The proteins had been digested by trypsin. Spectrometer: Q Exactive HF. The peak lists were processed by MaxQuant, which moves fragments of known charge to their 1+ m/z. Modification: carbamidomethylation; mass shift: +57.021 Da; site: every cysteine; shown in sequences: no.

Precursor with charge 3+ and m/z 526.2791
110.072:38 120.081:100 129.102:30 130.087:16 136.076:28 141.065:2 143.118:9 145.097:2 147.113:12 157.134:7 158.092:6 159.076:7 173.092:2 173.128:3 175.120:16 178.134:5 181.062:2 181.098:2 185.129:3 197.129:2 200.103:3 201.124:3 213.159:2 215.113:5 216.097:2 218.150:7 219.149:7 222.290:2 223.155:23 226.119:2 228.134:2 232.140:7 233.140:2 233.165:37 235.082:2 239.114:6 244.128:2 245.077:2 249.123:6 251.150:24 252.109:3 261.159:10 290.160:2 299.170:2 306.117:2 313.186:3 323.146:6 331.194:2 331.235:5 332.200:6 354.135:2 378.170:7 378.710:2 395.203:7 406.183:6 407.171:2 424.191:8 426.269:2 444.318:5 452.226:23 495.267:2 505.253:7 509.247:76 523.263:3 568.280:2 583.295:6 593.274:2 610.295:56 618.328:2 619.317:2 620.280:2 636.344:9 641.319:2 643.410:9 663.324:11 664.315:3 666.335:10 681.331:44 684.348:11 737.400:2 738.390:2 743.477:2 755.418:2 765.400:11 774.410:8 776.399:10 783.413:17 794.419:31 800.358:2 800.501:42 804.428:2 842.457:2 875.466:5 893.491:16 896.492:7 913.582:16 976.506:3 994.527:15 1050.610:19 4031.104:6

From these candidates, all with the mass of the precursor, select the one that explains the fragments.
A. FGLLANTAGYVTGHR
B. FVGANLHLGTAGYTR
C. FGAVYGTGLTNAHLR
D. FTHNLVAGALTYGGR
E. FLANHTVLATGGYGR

FLANHTVLATGGYGR (E). Totals of matched b and y ions: 2 for A, 1 for B, 1 for C, 7 for D and 16 for E.

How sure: 99%
Fragment assignments:
* 110.072 = imm(H)
* 120.081 = imm(F)
* 136.076 = imm(Y)
* 141.065 = int(TG-H2O)
* 145.097 = int(AT-CO)
* 157.134 = int(LA-CO)
* 158.092 = y1-NH3
* 159.076 = int(TG)
* 173.092 = int(AT)
* 173.128 = int(TV-CO)
* 175.120 = y1
* 185.129 = int(LA)
* 201.124 = int(TV)
* 213.159 = int(VL)
* 215.113 = y2-NH3
* 216.097 = int(TGG)
* 232.140 = y2
* 233.165 = a2
* 239.114 = int(HT)
* 252.109 = int(NH)
* 261.159 = b2
* 299.170 = int(LAN)
* 323.146 = int(ANH)
* 332.200 = b3
* 378.170 = y3-NH3
* 395.203 = y3
* 424.191 = int(ANHT)
* 452.226 = y4
* 509.247 = y5
* 583.295 = b5
* 593.274 = y6-NH3
* 610.295 = y6
* 663.324 = y7-H2O
* 664.315 = y7-NH3
* 666.335 = b6-H2O
* 681.331 = y7
* 684.348 = b6
* 755.418 = a7
* 765.400 = b7-H2O
* 776.399 = y8-H2O
* 783.413 = b7
* 794.419 = y8
* 875.466 = y9-H2O
* 893.491 = y9
* 896.492 = b8
* 976.506 = y10-H2O
* 994.527 = y10